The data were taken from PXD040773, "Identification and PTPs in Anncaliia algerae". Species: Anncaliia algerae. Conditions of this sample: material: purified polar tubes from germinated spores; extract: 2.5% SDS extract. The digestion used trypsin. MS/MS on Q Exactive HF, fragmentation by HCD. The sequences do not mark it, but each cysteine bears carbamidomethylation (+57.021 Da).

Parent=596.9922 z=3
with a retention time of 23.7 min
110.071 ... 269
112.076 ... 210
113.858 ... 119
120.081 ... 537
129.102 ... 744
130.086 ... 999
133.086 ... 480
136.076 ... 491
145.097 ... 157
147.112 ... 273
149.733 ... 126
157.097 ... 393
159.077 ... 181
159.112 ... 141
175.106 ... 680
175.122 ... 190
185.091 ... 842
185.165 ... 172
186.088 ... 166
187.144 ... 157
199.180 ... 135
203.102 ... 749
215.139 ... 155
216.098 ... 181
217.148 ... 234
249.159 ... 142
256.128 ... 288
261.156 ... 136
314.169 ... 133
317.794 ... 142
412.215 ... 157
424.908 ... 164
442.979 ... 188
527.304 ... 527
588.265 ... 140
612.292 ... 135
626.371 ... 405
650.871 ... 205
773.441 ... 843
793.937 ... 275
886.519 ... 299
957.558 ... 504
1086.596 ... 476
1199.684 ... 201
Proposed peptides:
1) TTANTTLEAIFVSHKR (99%)
Modifications: none | Precursor error: +1.0 ppm | Share of listed intensity explained: 57% | Bond coverage: 10 of 15 | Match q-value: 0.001 | Protein's organism: Anncaliia algerae | Neutral mass: 1787.955 Da | Order taken from the database: A3-T5, S13-K15
Interpreted peaks: 773.441: y6; 185.091: b2-H2O; 203.102: b2; 175.106: a2; 120.081: imm(F); 527.304: y4; 957.558: y8; 1086.596: y9; 626.371: y5; 886.519: y7; 256.128: b3-H2O; 793.937: y14++; 110.071: imm(H); 650.871: y11++; 1199.684: y10; 175.122: y1; 216.098: int NT; 186.088: int AN; 187.144: int TL-CO; 215.139: int TL; 314.169: int LEA